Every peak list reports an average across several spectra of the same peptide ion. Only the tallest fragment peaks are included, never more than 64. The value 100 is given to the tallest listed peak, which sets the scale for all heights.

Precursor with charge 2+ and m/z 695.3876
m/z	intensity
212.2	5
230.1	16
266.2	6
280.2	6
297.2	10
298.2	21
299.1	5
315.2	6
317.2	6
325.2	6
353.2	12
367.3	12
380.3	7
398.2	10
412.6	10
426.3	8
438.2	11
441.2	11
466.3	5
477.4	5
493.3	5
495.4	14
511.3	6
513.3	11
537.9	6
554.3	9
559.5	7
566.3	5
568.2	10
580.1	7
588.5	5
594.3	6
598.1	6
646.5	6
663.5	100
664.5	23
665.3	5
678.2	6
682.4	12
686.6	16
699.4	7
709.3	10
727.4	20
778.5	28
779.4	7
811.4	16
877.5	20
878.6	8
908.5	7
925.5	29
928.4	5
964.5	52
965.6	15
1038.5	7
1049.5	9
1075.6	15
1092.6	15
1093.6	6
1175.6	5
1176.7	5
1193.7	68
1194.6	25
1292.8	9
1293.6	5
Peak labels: 266.2 y2 +L[+6.0201]K; 367.3 y3 +T; 495.4 y4 +Q; 566.3 y5 +A; 663.5 y6 +P; 778.5 y7 +D; 877.5 y8 +V; 964.5 y9 +S; 1092.6 y10 +Q; 1193.7 y11 +T; 1292.8 y12 +V; 298.2 b3 +PVT; 426.3 b4 +Q; 513.3 b5 +S; 727.4 b7 +VD; 477.4 y4-H2O; 646.5 y6-NH3; 1075.6 y10-NH3; 537.9 y10-H2O++; 1175.6 y11-H2O; 1176.7 y11-NH3; 280.2 b3-H2O; 594.3 b6-H2O; 709.3 b7-H2O; 398.2 a4; 699.4 a7; 686.6 parent-H2O++; 664.5 y6 13C; 779.4 y7 13C; 878.6 y8 13C; 965.6 y9 13C; 1093.6 y10 13C; 1194.6 y11 13C; 1293.6 y12 13C
Best hit: PVTQSVDPAQTL[+6.0201]K
Assignment confidence: 99%
PTMs: a heavy SILAC label on L12
Formula: C54[13C]6H102N16O21
Monoisotopic mass: 1388.7607 Da
Cleavages seen: 11 of 12
From protein: Orotidine 5'-phosphate decarboxylase (pyrF, P08244)
Protein positions: 223-235
Taxon: Escherichia coli

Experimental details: The sample analysed here came from Escherichia coli. Precursors were fragmented using HCD. MS2 resolution: low (0.5 m/z tolerance).